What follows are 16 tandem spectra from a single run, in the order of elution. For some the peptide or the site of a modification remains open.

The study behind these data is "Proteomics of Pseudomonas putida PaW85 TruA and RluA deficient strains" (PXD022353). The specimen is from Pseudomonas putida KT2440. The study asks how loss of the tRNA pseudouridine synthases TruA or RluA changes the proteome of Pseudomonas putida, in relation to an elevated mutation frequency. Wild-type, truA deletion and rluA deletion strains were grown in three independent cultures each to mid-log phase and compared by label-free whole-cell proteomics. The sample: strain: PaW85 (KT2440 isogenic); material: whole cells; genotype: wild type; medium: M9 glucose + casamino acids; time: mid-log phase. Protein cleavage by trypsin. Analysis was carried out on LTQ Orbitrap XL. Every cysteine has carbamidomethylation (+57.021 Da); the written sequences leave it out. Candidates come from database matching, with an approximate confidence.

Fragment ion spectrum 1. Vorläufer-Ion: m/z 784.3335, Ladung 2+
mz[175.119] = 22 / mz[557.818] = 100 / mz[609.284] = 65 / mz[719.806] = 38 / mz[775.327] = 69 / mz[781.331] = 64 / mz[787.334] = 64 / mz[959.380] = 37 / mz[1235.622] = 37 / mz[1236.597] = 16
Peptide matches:
1. EGNRTNDGDAMTMR (confidence 90%)
Modifications: none; Bond coverage: 4 of 13; From protein: Cytochrome c4 (cc, Q88RK3)
Assigned peaks:
175.119 → y(1)+
609.284 → y(5)+
781.331 → y(7)+
719.806 → y(13)++
787.334 → b(7)+
959.380 → b(9)+
775.327 → precursor-H2O++

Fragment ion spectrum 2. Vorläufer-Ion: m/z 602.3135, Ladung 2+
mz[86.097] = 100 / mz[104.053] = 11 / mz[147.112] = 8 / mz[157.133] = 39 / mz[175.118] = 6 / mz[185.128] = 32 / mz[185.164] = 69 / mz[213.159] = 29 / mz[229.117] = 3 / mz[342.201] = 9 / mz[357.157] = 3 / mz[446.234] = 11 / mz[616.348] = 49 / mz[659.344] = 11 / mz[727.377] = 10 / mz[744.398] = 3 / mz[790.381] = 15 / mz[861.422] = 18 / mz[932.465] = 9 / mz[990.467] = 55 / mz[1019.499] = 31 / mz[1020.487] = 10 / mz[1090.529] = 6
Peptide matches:
1. LASGMQPCVIK (confidence 99%)
Modifications: only the fixed ones; Bond coverage: 6 of 10; From protein: Response regulator (PP_5324, Q88C59)
Assigned peaks:
147.112 → y(1)+
616.348 → y(5)+
744.398 → y(6)+
932.465 → y(8)+
1019.499 → y(9)+
1090.529 → y(10)+
185.128 → b(2)+
727.377 → y(6)-NH3+
157.133 → a(2)+
185.164 → VI-CO internal
213.159 → VI internal
357.157 → MQP internal
86.097 → immonium L/I
104.053 → immonium M

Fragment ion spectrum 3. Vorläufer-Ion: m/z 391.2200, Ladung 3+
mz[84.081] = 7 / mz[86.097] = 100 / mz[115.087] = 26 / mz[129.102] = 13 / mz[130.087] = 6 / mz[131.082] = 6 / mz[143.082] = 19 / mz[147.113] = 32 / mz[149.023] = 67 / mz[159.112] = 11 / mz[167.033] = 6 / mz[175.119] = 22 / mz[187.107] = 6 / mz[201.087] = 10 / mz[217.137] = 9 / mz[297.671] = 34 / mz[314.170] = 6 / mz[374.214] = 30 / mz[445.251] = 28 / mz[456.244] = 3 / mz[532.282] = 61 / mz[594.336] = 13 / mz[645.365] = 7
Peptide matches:
1. AAAELALSAAQR (confidence 99%)
Modifications: none; Bond coverage: 7 of 11; From protein: Beta-hexosaminidase (nagZ, Q88KZ4)
Assigned peaks:
175.119 → y(1)+
374.214 → y(3)+
445.251 → y(4)+
532.282 → y(5)+
645.365 → y(6)+
143.082 → b(2)+
456.244 → b(5)+
115.087 → a(2)+
201.087 → AE internal
314.170 → AEL internal
86.097 → immonium L/I

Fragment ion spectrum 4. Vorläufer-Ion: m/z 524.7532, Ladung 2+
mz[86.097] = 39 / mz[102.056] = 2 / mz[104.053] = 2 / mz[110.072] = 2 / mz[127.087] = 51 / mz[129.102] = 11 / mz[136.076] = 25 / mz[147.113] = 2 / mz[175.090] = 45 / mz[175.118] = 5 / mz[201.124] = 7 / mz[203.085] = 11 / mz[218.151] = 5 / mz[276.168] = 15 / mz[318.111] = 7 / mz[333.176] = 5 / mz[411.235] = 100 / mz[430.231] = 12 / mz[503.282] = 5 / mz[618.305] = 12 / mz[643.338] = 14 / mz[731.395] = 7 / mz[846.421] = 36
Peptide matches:
1. AMDIDGLGEK (confidence 99%)
Modifications: none; Bond coverage: 6 of 9; From protein: DNA ligase (ligA, Q88F25)
Assigned peaks:
147.113 → y(1)+
333.176 → y(3)+
503.282 → y(5)+
618.305 → y(6)+
731.395 → y(7)+
846.421 → y(8)+
203.085 → b(2)+
318.111 → b(3)+
129.102 → y(1)-H2O+
175.090 → a(2)+
86.097 → immonium L/I
102.056 → immonium E
104.053 → immonium M

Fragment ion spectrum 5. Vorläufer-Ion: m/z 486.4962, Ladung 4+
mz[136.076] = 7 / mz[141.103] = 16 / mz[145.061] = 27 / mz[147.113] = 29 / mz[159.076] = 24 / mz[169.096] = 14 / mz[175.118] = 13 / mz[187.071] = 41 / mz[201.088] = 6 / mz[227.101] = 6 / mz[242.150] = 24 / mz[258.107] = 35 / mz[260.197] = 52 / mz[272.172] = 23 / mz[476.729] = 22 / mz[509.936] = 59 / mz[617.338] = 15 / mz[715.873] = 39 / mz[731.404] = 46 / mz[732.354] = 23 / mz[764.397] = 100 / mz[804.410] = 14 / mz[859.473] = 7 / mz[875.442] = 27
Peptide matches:
1. SGEAAPPKMDKVDMPELK (confidence 90%)
Modifications: none; Bond coverage: 7 of 17; From protein: DNA topoisomerase 1 (topA, Q88KZ9)
Assigned peaks:
147.113 → y(1)+
260.197 → y(2)+
617.338 → y(5)+
732.354 → y(6)+
715.873 → y(12)++
764.397 → y(13)++
509.936 → y(13)+++
145.061 → b(2)+
141.103 → AP-CO internal
159.076 → GE-CO internal
169.096 → AP internal
187.071 → GE internal
201.088 → EA internal
227.101 → PE internal
258.107 → GEA internal

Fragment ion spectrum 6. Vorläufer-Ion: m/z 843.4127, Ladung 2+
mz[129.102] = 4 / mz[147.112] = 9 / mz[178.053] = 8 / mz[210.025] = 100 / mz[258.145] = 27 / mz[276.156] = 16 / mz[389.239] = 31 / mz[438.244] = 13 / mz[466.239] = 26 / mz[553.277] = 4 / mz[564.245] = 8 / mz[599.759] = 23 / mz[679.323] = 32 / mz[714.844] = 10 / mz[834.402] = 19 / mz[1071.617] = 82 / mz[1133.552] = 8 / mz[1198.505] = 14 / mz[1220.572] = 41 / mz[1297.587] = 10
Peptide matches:
1. SGIAHSMEEANAVLEK (confidence 99%)
Modifications: none; Bond coverage: 9 of 15; From protein: Carbamoyl phosphate synthase large chain (carB, Q88DU6)
Assigned peaks:
147.112 → y(1)+
276.156 → y(2)+
389.239 → y(3)+
1133.552 → y(10)+
1220.572 → y(11)+
679.323 → y(12)++
714.844 → y(13)++
258.145 → b(3)+
466.239 → b(5)+
553.277 → b(6)+
564.245 → b(11)++
1198.505 → b(12)+
599.759 → b(12)++
1297.587 → b(13)+
129.102 → y(1)-H2O+
438.244 → a(5)+
834.402 → precursor-H2O++

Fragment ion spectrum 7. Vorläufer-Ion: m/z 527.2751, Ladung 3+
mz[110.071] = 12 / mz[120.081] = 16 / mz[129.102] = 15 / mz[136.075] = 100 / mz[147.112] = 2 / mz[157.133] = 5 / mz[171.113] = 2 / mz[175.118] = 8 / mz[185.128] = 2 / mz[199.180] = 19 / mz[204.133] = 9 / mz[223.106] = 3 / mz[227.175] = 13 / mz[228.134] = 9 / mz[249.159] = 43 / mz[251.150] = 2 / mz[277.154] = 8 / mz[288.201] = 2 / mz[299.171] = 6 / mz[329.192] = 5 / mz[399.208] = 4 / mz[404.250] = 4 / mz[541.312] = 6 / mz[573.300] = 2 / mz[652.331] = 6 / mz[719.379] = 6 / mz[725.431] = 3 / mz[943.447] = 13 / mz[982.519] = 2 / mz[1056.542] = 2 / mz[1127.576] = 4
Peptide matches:
1. YLASYEQAIHSIGK (confidence 99%)
Modifications: none; Bond coverage: 8 of 13; From protein: Bifunctional protein PutA (putA, Q88D80)
Assigned peaks:
147.112 → y(1)+
204.133 → y(2)+
404.250 → y(4)+
541.312 → y(5)+
725.431 → y(7)+
982.519 → y(9)+
573.300 → y(10)++
652.331 → y(12)++
277.154 → b(2)+
129.102 → y(1)-H2O+
1127.576 → y(10)-H2O+
249.159 → a(2)+
157.133 → LA-CO internal
171.113 → IG internal
185.128 → LA internal
251.150 → IH internal
110.071 → immonium H
136.075 → immonium Y

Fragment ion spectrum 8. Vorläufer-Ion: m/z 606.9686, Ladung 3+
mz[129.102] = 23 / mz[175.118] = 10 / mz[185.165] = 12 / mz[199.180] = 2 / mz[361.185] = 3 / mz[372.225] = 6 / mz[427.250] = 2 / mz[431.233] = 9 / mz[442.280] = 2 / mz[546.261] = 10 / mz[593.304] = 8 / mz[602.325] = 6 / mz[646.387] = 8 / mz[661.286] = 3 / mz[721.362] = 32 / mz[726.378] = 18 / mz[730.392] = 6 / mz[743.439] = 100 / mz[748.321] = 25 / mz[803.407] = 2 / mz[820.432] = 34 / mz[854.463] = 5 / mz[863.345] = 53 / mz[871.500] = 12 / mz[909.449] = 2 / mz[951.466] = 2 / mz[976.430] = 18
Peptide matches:
1. LVQNFQILDSDDQQR (confidence 99%)
Modifications: none; Bond coverage: 9 of 14; From protein: DNA helicase II (uvrD, Q88C31)
Assigned peaks:
175.118 → y(1)+
431.233 → y(3)+
546.261 → y(4)+
661.286 → y(5)+
748.321 → y(6)+
863.345 → y(7)+
976.430 → y(8)+
602.325 → b(5)+
730.392 → b(6)+
185.165 → a(2)+

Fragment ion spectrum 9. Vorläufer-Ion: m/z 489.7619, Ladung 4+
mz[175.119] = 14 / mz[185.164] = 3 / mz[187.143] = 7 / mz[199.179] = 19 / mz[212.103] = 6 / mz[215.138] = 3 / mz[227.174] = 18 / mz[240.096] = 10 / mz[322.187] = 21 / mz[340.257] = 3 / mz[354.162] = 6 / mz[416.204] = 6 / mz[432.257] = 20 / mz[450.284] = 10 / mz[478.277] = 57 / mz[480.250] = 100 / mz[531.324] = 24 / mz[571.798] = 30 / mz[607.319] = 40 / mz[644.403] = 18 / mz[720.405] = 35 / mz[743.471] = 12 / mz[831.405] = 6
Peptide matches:
1. ILLIDDMPTIHEDFRK (confidence 90%)
Modifications: none; Bond coverage: 5 of 15; From protein: histidine kinase (PP_2945, Q88IQ4)
Assigned peaks:
450.284 → y(3)+
831.405 → y(6)+
416.204 → y(6)++
571.798 → y(9)++
227.174 → b(2)+
340.257 → b(3)+
199.179 → a(2)+

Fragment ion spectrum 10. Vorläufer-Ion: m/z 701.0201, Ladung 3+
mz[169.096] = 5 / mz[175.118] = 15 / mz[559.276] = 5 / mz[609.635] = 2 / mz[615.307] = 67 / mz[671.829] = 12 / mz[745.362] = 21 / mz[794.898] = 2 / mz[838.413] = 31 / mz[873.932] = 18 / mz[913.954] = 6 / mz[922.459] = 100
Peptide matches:
1. SGIPASVFHEGMSILERDR (confidence 90%)
Modifications: none; Bond coverage: 7 of 18; From protein: RNA polymerase-associated protein RapA (rapA, Q88NR0)
Assigned peaks:
175.118 → y(1)+
671.829 → y(11)++
745.362 → y(12)++
794.898 → y(13)++
838.413 → y(14)++
873.932 → y(15)++
922.459 → y(16)++
615.307 → y(16)+++
169.096 → PA internal

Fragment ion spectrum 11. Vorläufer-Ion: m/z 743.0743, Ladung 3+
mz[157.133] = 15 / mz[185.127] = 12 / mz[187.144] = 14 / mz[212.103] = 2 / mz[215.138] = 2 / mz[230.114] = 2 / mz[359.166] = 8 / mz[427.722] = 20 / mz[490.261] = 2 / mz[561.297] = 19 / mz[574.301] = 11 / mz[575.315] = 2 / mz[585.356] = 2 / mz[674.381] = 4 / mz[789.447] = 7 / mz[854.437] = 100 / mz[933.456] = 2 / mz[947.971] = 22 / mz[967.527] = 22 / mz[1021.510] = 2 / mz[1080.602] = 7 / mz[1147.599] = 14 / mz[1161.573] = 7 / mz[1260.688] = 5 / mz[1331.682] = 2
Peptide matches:
1. TLKELGFTQEIIPNFYSVK (confidence 45%)
2. TLKEIGFTQEIIPNFYSVK (confidence 45%)
These differ only by I and L, which have the same mass.
Assigned peaks, taking the likeliest candidate:
854.437 → y(7)+
427.722 → y(7)++
967.527 → y(8)+
1080.602 → y(9)+
215.138 → b(2)+
585.356 → b(5)+
789.447 → b(7)+
1147.599 → b(10)+
574.301 → b(10)++
1260.688 → b(11)+
187.144 → a(2)+
212.103 → PN internal
230.114 → TQ internal
Looks chimeric with: ALFPSELHGISVDDAIASVER (3+), giving b(2)+ 185.127, y(4)+ 490.261, y(5)+ 561.297, y(6)+ 674.381, y(11)+ 1161.573, y(13)+ 1331.682

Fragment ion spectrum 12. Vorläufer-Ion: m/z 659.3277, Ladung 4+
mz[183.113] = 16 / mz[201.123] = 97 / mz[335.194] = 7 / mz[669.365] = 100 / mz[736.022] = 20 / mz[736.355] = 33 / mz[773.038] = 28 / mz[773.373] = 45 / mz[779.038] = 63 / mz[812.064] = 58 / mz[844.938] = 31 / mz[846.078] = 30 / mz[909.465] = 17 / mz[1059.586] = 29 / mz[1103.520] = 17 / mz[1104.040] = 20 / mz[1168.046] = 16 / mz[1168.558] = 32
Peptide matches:
1. VTVEDCLEHVDNRFELVMLSTK (confidence 90%)
Modifications: only the fixed ones; Bond coverage: 7 of 21; From protein: DNA-directed RNA polymerase subunit omega (rpoZ, Q88C82)
Assigned peaks:
335.194 → y(3)+
669.365 → y(11)++
844.938 → y(14)++
909.465 → y(15)++
1103.520 → y(18)++
736.022 → y(18)+++
1168.046 → y(19)++
779.038 → y(19)+++
812.064 → y(20)+++
201.123 → b(2)+
183.113 → b(2)-H2O+
736.355 → y(18)+++ 13C
1168.558 → y(19)++ 13C

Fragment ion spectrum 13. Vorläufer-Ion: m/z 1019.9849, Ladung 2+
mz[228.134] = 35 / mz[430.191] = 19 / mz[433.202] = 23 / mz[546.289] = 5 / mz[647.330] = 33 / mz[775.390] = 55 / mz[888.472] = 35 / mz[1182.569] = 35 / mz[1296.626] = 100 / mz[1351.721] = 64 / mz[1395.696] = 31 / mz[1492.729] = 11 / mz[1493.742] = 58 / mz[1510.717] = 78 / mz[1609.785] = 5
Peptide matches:
1. LNSDVDVNYMIQTLREE (confidence 90%)
Modifications: none; Bond coverage: 11 of 16; From protein: Ubiquinone biosynthesis O-methyltransferase (ubiG, Q88M10)
Assigned peaks:
433.202 → y(3)+
546.289 → y(4)+
647.330 → y(5)+
775.390 → y(6)+
888.472 → y(7)+
1182.569 → y(9)+
1296.626 → y(10)+
1395.696 → y(11)+
1510.717 → y(12)+
1609.785 → y(13)+
228.134 → b(2)+
430.191 → b(4)+
1492.729 → y(12)-H2O+

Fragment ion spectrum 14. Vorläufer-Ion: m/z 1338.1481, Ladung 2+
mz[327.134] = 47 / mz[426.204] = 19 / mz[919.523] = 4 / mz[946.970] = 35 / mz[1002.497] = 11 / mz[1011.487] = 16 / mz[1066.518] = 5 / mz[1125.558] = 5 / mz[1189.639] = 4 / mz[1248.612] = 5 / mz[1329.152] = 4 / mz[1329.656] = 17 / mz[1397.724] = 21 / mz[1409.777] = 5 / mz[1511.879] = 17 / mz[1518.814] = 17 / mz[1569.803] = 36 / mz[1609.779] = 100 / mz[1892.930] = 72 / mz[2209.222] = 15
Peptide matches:
1. YYVLDEPSVPDAEYDRLFNELK (confidence 90%)
Modifications: none; Bond coverage: 7 of 21; From protein: DNA ligase (ligA, Q88F25)
Assigned peaks:
919.523 → y(7)+
1397.724 → y(11)+
1609.779 → y(13)+
1892.930 → y(16)+
946.970 → y(16)++
1011.487 → y(17)++
1125.558 → y(19)++
327.134 → b(2)+
426.204 → b(3)+
1066.518 → b(9)+
1002.497 → y(17)-H2O++
1329.152 → precursor-H2O++
1329.656 → precursor-NH3++

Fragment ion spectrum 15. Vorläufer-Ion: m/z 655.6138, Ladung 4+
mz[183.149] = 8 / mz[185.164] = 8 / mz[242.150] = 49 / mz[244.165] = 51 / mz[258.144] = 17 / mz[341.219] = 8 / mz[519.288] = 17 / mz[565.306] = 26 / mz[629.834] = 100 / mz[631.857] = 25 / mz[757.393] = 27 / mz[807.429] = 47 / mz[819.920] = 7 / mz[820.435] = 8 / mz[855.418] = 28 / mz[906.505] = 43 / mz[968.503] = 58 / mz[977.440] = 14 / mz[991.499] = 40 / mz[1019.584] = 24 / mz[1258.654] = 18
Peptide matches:
1. SGLAHVIEVLKDVPGISFTHFQPK (confidence 90%)
Modifications: none; Bond coverage: 11 of 23; From protein: PhoH-like protein (ybeZ, Q88DN7)
Assigned peaks:
244.165 → y(2)+
519.288 → y(4)+
757.393 → y(6)+
991.499 → y(8)+
1258.654 → y(11)+
629.834 → y(11)++
258.144 → b(3)+
565.306 → b(6)+
807.429 → b(8)+
906.505 → b(9)+
1019.584 → b(10)+
631.857 → b(12)++
242.150 → GLA internal

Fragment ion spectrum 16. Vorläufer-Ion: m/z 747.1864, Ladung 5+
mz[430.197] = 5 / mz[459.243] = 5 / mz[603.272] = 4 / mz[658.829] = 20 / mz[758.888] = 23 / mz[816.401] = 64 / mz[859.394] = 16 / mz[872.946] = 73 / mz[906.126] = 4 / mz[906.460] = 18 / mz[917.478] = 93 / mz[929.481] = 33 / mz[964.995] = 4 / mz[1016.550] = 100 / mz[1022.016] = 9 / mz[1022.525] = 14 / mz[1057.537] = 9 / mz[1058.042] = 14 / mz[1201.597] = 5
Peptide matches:
1. LAAHPQIGEVPAFSAEANALLDSLATDFKLEHAER (confidence 90%)
Modifications: none; Bond coverage: 10 of 34; From protein: Adenylosuccinate lyase (purB, Q88FR7)
Assigned peaks:
658.829 → y(11)++
758.888 → y(13)++
816.401 → y(14)++
872.946 → y(15)++
929.481 → y(16)++
964.995 → y(17)++
1022.016 → y(18)++
1057.537 → y(19)++
906.126 → y(25)+++
917.478 → b(9)+
459.243 → b(9)++
1016.550 → b(10)+
603.272 → PAFSAE internal
1022.525 → y(18)++ 13C
1058.042 → y(19)++ 13C